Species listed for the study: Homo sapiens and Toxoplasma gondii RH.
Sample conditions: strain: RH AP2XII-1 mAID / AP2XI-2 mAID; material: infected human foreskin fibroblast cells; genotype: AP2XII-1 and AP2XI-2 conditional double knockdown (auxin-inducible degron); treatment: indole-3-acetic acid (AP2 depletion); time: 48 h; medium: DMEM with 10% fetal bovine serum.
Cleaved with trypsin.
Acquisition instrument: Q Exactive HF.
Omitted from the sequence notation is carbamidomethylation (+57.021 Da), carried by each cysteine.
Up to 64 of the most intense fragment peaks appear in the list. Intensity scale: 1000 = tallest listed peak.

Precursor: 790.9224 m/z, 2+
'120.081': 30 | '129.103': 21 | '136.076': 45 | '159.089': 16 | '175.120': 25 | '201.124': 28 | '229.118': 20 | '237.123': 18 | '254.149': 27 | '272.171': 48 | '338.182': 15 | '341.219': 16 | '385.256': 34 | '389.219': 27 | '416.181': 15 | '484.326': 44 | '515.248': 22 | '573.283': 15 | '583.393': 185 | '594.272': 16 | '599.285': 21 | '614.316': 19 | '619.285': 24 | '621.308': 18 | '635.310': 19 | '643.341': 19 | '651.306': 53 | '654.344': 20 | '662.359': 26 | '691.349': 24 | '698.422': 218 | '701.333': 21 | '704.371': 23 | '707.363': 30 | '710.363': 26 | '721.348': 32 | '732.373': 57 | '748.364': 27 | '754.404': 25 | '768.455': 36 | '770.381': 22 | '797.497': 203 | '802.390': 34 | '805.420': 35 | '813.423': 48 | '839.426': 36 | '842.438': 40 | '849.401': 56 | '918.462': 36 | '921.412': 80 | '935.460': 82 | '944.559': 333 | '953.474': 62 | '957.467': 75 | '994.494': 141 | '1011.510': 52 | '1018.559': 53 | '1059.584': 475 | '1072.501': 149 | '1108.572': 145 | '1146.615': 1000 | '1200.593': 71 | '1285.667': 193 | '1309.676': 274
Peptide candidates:
1. LGTYSDFVDVVLPR	99%
Mods: none
Calculated monoisotopic mass: 1579.8246 Da
Matched intensity: 58%
Bonds covered: 10 of 13
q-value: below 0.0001
Protein match: 1,4-alpha-glucan branching enzyme (BN1205_038560, B9QKN1)
Species: Toxoplasma gondii
Measured neutral mass: 1579.830 Da
Peaks accounted for: 120.08 immonium F; 136.08 immonium Y; 175.12 y1; 254.15 b3-H2O; 272.17 y2; 385.26 y3; 484.33 y4; 583.39 y5; 698.42 y6; 797.50 y7; 944.56 y8; 1059.58 y9; 1146.62 y10; 1309.68 b12